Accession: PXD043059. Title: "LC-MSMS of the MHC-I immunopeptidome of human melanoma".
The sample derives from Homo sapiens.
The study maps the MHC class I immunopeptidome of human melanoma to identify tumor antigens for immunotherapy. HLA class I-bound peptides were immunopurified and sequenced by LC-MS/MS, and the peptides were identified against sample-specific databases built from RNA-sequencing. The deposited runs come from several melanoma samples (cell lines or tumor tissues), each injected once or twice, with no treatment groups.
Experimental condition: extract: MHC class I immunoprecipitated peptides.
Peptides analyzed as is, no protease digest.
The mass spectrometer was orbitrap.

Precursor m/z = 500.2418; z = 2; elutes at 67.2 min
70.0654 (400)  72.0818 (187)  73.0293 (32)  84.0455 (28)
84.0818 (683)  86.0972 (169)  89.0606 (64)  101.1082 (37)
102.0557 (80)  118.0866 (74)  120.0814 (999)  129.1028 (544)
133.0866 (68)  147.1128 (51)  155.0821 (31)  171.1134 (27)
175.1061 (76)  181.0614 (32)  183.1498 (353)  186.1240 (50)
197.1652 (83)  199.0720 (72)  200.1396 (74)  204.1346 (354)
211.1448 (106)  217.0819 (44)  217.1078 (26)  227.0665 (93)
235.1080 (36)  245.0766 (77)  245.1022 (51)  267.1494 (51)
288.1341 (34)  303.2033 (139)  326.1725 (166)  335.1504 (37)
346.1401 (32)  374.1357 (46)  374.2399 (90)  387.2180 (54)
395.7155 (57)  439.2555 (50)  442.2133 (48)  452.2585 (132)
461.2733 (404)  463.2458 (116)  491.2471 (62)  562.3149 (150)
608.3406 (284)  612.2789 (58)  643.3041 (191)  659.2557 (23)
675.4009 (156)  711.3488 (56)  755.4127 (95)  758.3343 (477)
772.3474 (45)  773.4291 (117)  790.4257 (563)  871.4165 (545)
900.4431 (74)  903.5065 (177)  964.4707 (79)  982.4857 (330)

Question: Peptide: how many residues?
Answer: The peptide has 9 residues.

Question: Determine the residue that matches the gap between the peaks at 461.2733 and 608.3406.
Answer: The separation is 147.0673, consistent with phenylalanine (F) at residue mass 147.0684.

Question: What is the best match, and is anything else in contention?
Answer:
1) EDFFSAVGK: 99%

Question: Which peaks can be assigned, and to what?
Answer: 147.1128 [y1+] | 204.1346 [y2+] | 303.2033 [y3+] | 374.2399 [y4+] | 461.2733 [y5+] | 608.3406 [y6+] | 755.4127 [y7+] | 245.0766 [b2+] | 129.1028 [y1-H2O+] | 186.1240 [y2-H2O+] | 227.0665 [b2-H2O+] | 374.1357 [b3-H2O+] | 102.0557 [a1+] | 217.0819 [a2+] | 72.0818 [imm V] | 84.0455 [imm E-H2O] | 84.0818 [imm K-NH3] | 101.1082 [imm K] | 120.0814 [imm F]